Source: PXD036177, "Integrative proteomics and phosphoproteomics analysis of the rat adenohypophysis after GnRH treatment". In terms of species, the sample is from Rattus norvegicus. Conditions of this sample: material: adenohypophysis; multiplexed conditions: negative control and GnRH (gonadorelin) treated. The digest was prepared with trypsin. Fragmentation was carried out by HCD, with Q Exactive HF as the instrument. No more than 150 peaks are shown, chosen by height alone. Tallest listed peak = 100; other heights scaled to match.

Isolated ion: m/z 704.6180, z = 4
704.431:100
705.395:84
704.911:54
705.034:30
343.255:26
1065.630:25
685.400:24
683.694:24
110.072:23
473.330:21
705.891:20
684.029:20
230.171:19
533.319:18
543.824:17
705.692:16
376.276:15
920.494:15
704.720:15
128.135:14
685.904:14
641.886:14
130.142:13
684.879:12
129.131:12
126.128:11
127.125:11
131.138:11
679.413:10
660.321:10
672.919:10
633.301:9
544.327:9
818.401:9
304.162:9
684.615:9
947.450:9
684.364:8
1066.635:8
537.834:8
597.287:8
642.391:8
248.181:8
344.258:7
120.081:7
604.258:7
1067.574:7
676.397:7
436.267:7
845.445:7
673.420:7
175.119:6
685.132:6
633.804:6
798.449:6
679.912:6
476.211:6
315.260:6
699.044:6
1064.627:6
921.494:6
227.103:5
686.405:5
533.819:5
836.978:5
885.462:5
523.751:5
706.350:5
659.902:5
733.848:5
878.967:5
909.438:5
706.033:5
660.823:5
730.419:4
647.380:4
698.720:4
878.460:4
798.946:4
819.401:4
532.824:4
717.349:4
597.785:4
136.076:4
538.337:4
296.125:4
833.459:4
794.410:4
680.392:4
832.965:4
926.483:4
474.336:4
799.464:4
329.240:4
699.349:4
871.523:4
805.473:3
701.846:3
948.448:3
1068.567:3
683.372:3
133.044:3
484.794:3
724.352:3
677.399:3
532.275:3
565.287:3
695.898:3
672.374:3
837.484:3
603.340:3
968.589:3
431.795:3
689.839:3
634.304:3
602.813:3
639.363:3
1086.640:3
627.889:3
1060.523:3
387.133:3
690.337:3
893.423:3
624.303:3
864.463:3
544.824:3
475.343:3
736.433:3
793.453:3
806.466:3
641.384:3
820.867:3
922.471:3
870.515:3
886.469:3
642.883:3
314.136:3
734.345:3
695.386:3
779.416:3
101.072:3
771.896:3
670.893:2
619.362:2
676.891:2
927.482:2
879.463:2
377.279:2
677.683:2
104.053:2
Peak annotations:
* 175.119 = y1
* 304.162 = y2
* 476.211 = y4
* 717.349 = y6
* 818.401 = y7
* 947.450 = y8
* 1060.523 = y9
* 1086.640 = b6
* 543.824 = b6++
* 641.886 = b8++
* 685.400 = b9++
* 798.449 = b11++
* 878.460 = b12++
* 699.349 = y6-H2O
* 676.397 = b9-H2O++
* 926.483 = b13-NH3++
* 296.125 = int. SPE-H2O
* 314.136 = int. SPE
* 387.133 = int. PEC(cam)
* 101.072 = immonium Q
* 104.053 = immonium M
* 133.044 = immonium C(cam)
* 230.171 = intact tag
* 126.128 = tag reporter
* 127.125 = tag reporter
* 128.135 = tag reporter
* 129.131 = tag reporter
* 130.142 = tag reporter
* 131.138 = tag reporter
* 544.327 = b6++ isotope
* 544.824 = b6++ 2nd isotope
* 642.391 = b8++ isotope
* 685.904 = b9++ isotope
* 686.405 = b9++ 2nd isotope
* 798.946 = b11++ isotope
* 819.401 = y7 isotope
* 878.967 = b12++ isotope
* 879.463 = b12++ 2nd isotope
* 948.448 = y8 isotope
Proposed peptide: (tmt)-SK(tmt)PSPMPVSPEC(cam)LETLQGDER (confident)
PTMs: a TMT 6/10/11-plex tag on the N-terminus, a TMT 6/10/11-plex tag on K2 and carbamidomethylation on C12
Intensity explained: 24%
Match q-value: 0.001
Termini: one end was not made by the enzyme
Order not fixed by the main ion series: S1-M6, P7-V8, P10-E11, L16-Q17, G18-D19